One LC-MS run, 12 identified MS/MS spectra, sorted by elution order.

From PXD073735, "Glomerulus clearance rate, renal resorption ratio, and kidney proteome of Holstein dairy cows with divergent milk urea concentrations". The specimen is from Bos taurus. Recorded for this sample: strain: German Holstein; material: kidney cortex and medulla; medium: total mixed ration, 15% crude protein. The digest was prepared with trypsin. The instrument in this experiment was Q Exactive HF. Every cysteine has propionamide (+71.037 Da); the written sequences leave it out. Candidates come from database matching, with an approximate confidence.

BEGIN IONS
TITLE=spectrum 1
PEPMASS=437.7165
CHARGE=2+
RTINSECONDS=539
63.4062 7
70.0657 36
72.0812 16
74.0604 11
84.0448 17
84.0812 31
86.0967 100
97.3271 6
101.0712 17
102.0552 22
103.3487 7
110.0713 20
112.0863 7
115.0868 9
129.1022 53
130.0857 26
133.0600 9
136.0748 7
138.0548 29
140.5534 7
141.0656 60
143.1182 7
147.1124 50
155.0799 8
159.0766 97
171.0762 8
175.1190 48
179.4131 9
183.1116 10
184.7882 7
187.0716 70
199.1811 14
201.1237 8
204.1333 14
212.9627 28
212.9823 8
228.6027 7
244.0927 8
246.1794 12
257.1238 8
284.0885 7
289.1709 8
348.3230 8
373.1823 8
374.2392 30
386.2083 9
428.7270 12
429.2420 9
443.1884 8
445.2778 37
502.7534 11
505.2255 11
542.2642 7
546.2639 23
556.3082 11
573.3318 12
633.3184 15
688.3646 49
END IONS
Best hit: GEDQAGAVK - secure, 99%
Molecular formula: C35H59N11O15; Calculated monoisotopic mass: 873.4192 Da; Share of listed intensity explained: 47%
Peak identities: [(159.0766, "a(2)"), (187.0716, "b(2)"), (129.1022, "y(1)-H2O"), (147.1124, "y(1)"), (688.3646, "y(7)"), (445.2778, "y(5)"), (84.0812, "imm(K-NH3)"), (374.2392, "y(4)"), (130.0857, "y(1)-NH3"), (102.0552, "imm(E)"), (84.0448, "imm(E-H2O)"), (101.0712, "imm(Q)"), (72.0812, "imm(V)"), (573.3318, "y(6)"), (246.1794, "y(2)"), (556.3082, "y(6)-NH3"), (257.1238, "internal-QAG"), (284.0885, "b(3)-H2O")]

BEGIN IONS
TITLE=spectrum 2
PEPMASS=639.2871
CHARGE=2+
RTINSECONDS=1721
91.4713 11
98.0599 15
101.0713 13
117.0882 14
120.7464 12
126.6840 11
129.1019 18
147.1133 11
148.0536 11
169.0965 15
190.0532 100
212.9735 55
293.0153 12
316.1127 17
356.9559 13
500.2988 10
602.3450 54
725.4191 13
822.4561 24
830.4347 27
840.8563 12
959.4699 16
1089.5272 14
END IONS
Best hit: (ac)-M(ox)EEGGNPGSLTK - probable, 90%
Molecular formula: C51H84N14O22S; Calculated monoisotopic mass: 1276.5605 Da; Share of listed intensity explained: 49%
Peak identities: [(190.0532, "b(1)"), (602.3450, "y(6)"), (830.4347, "y(9)"), (129.1019, "y(1)-H2O"), (316.1127, "internal-EEG"), (959.4699, "y(10)"), (147.1133, "y(1)")]

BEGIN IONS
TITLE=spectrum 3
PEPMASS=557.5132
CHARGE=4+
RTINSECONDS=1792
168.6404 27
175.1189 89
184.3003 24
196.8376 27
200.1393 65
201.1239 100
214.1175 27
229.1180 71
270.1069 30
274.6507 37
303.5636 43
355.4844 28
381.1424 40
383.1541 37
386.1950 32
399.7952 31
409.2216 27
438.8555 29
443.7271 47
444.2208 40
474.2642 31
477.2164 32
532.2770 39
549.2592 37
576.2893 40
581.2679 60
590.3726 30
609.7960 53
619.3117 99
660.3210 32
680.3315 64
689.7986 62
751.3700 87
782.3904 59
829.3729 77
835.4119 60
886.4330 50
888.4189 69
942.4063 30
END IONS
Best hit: GPNHAVSTACTTGAHAVGDSFR - probable, 90%
Molecular formula: C92H143N31O32S; Calculated monoisotopic mass: 2226.0236 Da; Share of listed intensity explained: 31%
Peak identities: [(175.1189, "y(1)"), (751.3700, "y(7)"), (888.4189, "y(8)"), (680.3315, "y(6)"), (581.2679, "y(5)"), (835.4119, "b(9)"), (609.7960, "y(12)^2+"), (576.2893, "b(6)"), (477.2164, "b(5)"), (409.2216, "y(3)")]

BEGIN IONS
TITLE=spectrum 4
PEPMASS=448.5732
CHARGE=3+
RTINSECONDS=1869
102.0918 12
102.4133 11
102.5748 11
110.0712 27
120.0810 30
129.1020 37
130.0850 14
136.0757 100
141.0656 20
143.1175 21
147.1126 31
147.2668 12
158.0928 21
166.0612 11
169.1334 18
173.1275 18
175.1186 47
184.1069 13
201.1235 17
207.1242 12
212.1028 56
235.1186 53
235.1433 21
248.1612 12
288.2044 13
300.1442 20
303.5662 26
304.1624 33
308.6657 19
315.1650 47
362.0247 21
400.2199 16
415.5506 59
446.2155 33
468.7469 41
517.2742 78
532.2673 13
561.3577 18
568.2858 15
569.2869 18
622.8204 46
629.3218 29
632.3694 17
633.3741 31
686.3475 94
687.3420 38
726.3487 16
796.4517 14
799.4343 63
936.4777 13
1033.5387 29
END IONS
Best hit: VPNPHLGPVEER - secure, 99%
Molecular formula: C59H94N18O18; Calculated monoisotopic mass: 1342.6993 Da; Share of listed intensity explained: 57%
Peak identities: [(686.3475, "y(6)"), (517.2742, "y(9)^2+"), (799.4343, "y(7)"), (415.5506, "y(11)^3+"), (212.1028, "internal-PN"), (235.1186, "internal-PH"), (175.1186, "y(1)"), (315.1650, "y(5)^2+"), (622.8204, "y(11)^2+"), (468.7469, "y(8)^2+"), (304.1624, "y(2)"), (446.2155, "internal-PNPH"), (1033.5387, "y(9)"), (629.3218, "y(5)"), (110.0712, "imm(H)"), (158.0928, "y(1)-NH3"), (169.1334, "a(2)"), (400.2199, "y(7)^2+"), (532.2673, "y(4)"), (184.1069, "internal-PN-CO"), (936.4777, "y(8)"), (207.1242, "internal-PH-CO")]

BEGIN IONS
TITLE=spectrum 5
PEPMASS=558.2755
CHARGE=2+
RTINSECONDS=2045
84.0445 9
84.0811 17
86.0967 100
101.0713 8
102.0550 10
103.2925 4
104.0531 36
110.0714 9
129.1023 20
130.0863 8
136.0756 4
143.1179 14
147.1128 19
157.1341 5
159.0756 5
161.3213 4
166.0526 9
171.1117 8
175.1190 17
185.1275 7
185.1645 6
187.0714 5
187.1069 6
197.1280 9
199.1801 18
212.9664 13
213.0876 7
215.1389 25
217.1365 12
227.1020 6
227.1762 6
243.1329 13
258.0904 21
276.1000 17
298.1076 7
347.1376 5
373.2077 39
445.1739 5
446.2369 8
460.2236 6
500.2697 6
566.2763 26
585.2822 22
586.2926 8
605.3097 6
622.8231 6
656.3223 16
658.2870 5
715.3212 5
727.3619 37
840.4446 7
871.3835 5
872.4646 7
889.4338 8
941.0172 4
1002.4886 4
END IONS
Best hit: GSMIAAPDPEK - secure, 99%
Molecular formula: C47H78N12O17S; Calculated monoisotopic mass: 1114.5329 Da; Share of listed intensity explained: 57%
Peak identities: [(86.0967, "imm(L/I)"), (373.2077, "y(3)"), (727.3619, "y(7)"), (104.0531, "imm(M)"), (585.2822, "y(5)"), (258.0904, "b(3)-H2O"), (129.1023, "y(1)-H2O"), (147.1128, "y(1)"), (276.1000, "b(3)"), (84.0811, "imm(K-NH3)"), (656.3223, "y(6)"), (102.0550, "imm(E)"), (84.0445, "imm(E-H2O)"), (130.0863, "y(1)-NH3"), (840.4446, "y(8)"), (185.1275, "internal-IA"), (213.0876, "internal-PD"), (227.1020, "internal-PE"), (460.2236, "b(5)"), (157.1341, "internal-IA-CO")]

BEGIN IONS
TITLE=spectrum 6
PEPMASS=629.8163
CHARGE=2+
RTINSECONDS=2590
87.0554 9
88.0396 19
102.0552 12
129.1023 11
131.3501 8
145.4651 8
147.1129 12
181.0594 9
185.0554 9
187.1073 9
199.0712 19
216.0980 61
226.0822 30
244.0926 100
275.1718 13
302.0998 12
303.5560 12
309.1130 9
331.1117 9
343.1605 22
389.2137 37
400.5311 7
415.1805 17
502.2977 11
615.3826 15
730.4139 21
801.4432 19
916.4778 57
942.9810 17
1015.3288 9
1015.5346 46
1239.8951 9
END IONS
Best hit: NEVDADLINAGK - secure, 99%
Molecular formula: C52H87N15O21; Calculated monoisotopic mass: 1257.6201 Da; Share of listed intensity explained: 81%
Peak identities: [(244.0926, "b(2)"), (216.0980, "a(2)"), (916.4778, "y(9)"), (1015.5346, "y(10)"), (389.2137, "y(4)"), (226.0822, "b(2)-H2O"), (343.1605, "b(3)"), (730.4139, "y(7)"), (88.0396, "imm(D)"), (801.4432, "y(8)"), (415.1805, "internal-EVDA"), (615.3826, "y(6)"), (275.1718, "y(3)"), (147.1129, "y(1)"), (102.0552, "imm(E)"), (302.0998, "internal-DAD"), (129.1023, "y(1)-H2O"), (502.2977, "y(5)"), (87.0554, "a(1)"), (187.1073, "y(2)-NH3")]

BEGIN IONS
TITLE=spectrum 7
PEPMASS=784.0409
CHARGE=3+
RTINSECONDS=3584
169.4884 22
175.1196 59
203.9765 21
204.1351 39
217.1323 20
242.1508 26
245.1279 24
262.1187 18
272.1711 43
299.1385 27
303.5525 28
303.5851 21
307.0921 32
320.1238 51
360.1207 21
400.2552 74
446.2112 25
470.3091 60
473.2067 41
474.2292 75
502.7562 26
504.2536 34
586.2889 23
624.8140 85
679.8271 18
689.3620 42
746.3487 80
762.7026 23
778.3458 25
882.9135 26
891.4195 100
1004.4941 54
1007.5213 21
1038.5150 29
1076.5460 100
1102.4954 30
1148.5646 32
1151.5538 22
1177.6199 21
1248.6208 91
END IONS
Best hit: IPM(ox)DIMEQQPFLSDSKPSDR - probable, 90%
Molecular formula: C100H160N26O35S2; Calculated monoisotopic mass: 2349.0981 Da; Share of listed intensity explained: 55%
Peak identities: [(891.4195, "y(8)"), (1248.6208, "y(11)"), (624.8140, "y(11)^2+"), (746.3487, "y(19)^3+"), (474.2292, "y(4)"), (175.1196, "y(1)"), (1004.4941, "y(9)"), (689.3620, "y(6)"), (473.2067, "b(4)"), (1102.4954, "b(9)"), (502.7562, "y(9)^2+"), (882.9135, "y(15)^2+"), (446.2112, "y(8)^2+"), (245.1279, "internal-PF"), (586.2889, "b(5)"), (762.7026, "p-CH4SO^3+"), (1151.5538, "y(10)"), (360.1207, "internal-PM(ox)D"), (217.1323, "internal-PF-CO"), (679.8271, "y(12)-H2O^2+")]

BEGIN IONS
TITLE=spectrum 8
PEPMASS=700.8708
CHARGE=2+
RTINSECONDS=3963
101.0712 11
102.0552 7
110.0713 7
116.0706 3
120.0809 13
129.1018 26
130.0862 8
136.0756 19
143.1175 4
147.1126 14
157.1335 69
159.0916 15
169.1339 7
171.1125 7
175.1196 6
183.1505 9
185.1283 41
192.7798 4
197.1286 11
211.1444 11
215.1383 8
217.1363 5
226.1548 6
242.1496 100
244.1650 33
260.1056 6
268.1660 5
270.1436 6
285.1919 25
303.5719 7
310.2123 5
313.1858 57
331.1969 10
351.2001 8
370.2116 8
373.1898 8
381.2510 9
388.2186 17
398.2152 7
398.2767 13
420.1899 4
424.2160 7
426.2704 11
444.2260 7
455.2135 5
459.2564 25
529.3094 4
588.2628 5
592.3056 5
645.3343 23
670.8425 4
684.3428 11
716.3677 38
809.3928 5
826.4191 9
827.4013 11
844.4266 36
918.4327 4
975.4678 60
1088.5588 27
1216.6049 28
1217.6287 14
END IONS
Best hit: ALGALMQAWAGSPK - secure, 99%
Molecular formula: C63H101N17O17S; Calculated monoisotopic mass: 1399.7282 Da; Share of listed intensity explained: 77%
Peak identities: [(242.1496, "b(3)"), (157.1335, "a(2)"), (975.4678, "y(9)"), (313.1858, "b(4)"), (185.1283, "b(2)"), (716.3677, "y(7)"), (844.4266, "y(8)"), (244.1650, "y(2)"), (1216.6049, "y(12)"), (1088.5588, "y(10)"), (129.1018, "y(1)-H2O"), (459.2564, "y(5)"), (285.1919, "a(4)"), (645.3343, "y(6)"), (388.2186, "y(4)"), (159.0916, "imm(W)"), (147.1126, "y(1)"), (398.2767, "a(5)"), (426.2704, "b(5)"), (827.4013, "y(8)-NH3"), (101.0712, "imm(Q)"), (331.1969, "y(3)"), (826.4191, "y(8)-H2O"), (130.0862, "y(1)-NH3"), (370.2116, "y(4)-H2O"), (373.1898, "internal-LMQ"), (444.2260, "internal-ALMQ"), (171.1125, "internal-LG"), (260.1056, "internal-MQ"), (226.1548, "y(2)-H2O"), (143.1175, "internal-LG-CO")]

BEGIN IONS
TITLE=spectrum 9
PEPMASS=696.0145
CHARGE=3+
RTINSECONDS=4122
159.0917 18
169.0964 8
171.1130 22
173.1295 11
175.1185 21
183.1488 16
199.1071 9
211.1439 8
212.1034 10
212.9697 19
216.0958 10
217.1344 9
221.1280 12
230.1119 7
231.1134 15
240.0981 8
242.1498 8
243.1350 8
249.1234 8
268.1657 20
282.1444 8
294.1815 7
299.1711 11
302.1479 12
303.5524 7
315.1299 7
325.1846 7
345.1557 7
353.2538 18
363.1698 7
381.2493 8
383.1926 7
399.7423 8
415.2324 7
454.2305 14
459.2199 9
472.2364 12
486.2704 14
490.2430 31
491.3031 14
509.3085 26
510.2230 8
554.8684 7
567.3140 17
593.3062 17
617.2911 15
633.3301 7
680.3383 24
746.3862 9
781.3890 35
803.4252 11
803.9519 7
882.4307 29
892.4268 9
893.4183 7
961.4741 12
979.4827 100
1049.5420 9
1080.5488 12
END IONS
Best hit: FTNPFGLASATPTTSSSMIR - probable, 90%
Molecular formula: C91H144N24O30S; Calculated monoisotopic mass: 2085.0201 Da; Share of listed intensity explained: 52%
Peak identities: [(979.4827, "y(9)"), (781.3890, "y(7)"), (490.2430, "y(9)^2+"), (882.4307, "y(8)"), (680.3383, "y(6)"), (171.1130, "internal-GL"), (175.1185, "y(1)"), (593.3062, "y(5)"), (231.1134, "b(2)-H2O"), (486.2704, "internal-PFGLA"), (961.4741, "y(9)-H2O"), (221.1280, "a(2)"), (302.1479, "internal-PFG"), (1080.5488, "y(10)"), (212.1034, "internal-NP"), (216.0958, "internal-TN"), (199.1071, "internal-TP"), (249.1234, "b(2)"), (242.1498, "internal-GLA"), (230.1119, "internal-ASA"), (363.1698, "b(3)"), (345.1557, "b(3)-H2O"), (415.2324, "internal-PFGL")]

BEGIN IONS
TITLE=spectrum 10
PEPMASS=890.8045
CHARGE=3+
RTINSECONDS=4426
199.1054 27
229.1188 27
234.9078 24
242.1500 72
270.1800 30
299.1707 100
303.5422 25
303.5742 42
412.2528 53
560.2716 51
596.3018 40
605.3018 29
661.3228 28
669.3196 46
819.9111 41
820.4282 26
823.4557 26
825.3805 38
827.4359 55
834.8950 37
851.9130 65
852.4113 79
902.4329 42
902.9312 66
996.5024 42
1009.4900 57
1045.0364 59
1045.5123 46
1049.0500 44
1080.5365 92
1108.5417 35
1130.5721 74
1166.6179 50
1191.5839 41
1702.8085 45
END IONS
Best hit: LQGLVAATITPM(ox)TEHGEINFSVIGR - probable, 90%
Molecular formula: C117H192N32O37S; Calculated monoisotopic mass: 2669.3847 Da; Share of listed intensity explained: 45%
Peak identities: [(299.1707, "b(3)"), (1080.5365, "y(20)^2+"), (852.4113, "y(15)^2+ M+1"), (242.1500, "b(2)"), (902.9312, "y(16)^2+ M+1"), (851.9130, "y(15)^2+"), (1009.4900, "y(18)^2+"), (412.2528, "b(4)"), (1702.8085, "y(15)"), (902.4329, "y(16)^2+"), (819.9111, "y(15)-CH4SO^2+"), (270.1800, "internal-GLV")]

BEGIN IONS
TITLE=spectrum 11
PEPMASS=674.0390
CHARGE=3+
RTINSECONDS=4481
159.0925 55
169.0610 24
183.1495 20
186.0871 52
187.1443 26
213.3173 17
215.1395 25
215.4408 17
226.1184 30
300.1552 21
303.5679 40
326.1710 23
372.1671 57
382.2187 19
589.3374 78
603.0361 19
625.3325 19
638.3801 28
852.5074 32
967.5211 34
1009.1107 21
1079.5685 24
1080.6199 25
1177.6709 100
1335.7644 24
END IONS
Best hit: GQWVTLSAPLDTINVHLR - probable, 90%
Molecular formula: C91H146N26O26; Calculated monoisotopic mass: 2019.0902 Da; Share of listed intensity explained: 70%
Peak identities: [(1177.6709, "y(10)"), (589.3374, "y(10)^2+"), (372.1671, "b(3)"), (159.0925, "imm(W)"), (186.0871, "b(2)"), (967.5211, "y(8)"), (852.5074, "y(7)"), (638.3801, "y(5)"), (187.1443, "internal-TL-CO"), (1080.6199, "y(9)"), (215.1395, "internal-TL"), (1335.7644, "y(12)"), (169.0610, "b(2)-NH3"), (326.1710, "internal-PLD")]

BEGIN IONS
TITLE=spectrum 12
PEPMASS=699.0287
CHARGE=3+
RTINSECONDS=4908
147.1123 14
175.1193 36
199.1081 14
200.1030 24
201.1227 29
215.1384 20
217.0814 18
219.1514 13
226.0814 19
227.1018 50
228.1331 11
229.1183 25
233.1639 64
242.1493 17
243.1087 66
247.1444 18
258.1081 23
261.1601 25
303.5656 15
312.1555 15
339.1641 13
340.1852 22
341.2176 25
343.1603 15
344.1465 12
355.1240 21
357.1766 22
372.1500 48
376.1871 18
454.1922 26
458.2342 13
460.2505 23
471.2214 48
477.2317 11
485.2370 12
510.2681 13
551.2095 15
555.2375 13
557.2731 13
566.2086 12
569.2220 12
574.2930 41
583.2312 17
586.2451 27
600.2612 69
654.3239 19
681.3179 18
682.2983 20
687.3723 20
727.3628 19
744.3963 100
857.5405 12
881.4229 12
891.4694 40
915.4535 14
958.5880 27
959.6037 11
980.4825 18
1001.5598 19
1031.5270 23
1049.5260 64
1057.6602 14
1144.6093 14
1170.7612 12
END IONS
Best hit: LFSEIQNTLGTFGLNGLDR - secure, 99%
Molecular formula: C93H147N25O30; Calculated monoisotopic mass: 2094.0746 Da; Share of listed intensity explained: 33%
Peak identities: [(744.3963, "y(7)"), (233.1639, "a(2)"), (1049.5260, "y(10)"), (574.2930, "y(5)"), (891.4694, "y(8)"), (175.1193, "y(1)"), (261.1601, "b(2)"), (460.2505, "y(4)"), (1031.5270, "y(10)-H2O"), (687.3723, "y(6)"), (727.3628, "y(7)-NH3"), (915.4535, "b(8)-H2O"), (1144.6093, "y(11)-H2O"), (557.2731, "y(5)-NH3"), (485.2370, "internal-EIQN"), (477.2317, "b(4)")]